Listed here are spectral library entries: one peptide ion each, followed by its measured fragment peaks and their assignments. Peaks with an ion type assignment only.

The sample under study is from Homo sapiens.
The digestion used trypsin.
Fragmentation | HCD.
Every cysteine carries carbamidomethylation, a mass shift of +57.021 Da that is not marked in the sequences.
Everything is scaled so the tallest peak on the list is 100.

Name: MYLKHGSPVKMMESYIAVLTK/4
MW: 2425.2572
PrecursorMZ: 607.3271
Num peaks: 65
110.072 6 H immonium
129.103 57 y1-H2O
130.087 10 y1-NH3
136.077 67 Y immonium
143.119 5 int AV-CO
147.114 22 y1
169.135 7 int PV-CO
171.114 9 int AV
185.130 5 int IA
195.089 4 int HG
197.129 4 int PV
215.140 5 int LT
230.151 10 y2-H2O
235.095 7 int MM-CO
242.188 9 int LK
248.162 49 y2
249.162 18 int YL-CO
261.092 5 int ME
263.090 6 int MM
267.118 67 a2
277.156 6 int YL
282.122 4 int HGS
284.199 14 int IAV
295.113 22 b2
325.226 5 int PVK
343.237 4 y3-H2O
361.246 47 y3
385.248 7 int AVLT
408.197 8 b3
409.206 8 b7(2+)
410.217 4 int KHGS
435.225 4 int SYIA
460.316 25 y4
507.270 7 b9(2+)
513.343 5 y5-H2O
531.354 100 y5
571.317 8 b10(2+)
627.833 7 b11-H2O(2+)
631.008 7 y17(3+)
631.337 10 y17(3+) M+1
636.836 8 b11(2+)
644.438 50 y6
655.342 14 b5-H2O
702.365 5 b12(2+)
707.388 7 y12(2+)
711.400 5 y19(3+)
716.354 7 int PVKMME
730.382 4 b6
765.754 13 y20(3+)
801.396 13 b14-H2O(2+)
805.443 10 y14(2+)
807.502 14 y7
810.396 17 b14(2+)
810.897 21 b14(2+) M+1
817.407 15 b7
877.473 7 y16(2+)
882.930 12 b15-H2O(2+)
891.928 24 b15(2+)
894.536 18 y8
946.001 11 y17(2+)
948.459 5 b16(2+)
983.985 5 b17(2+)
1013.541 8 b9
1023.582 18 y9
1154.620 10 y10
Certainty: confident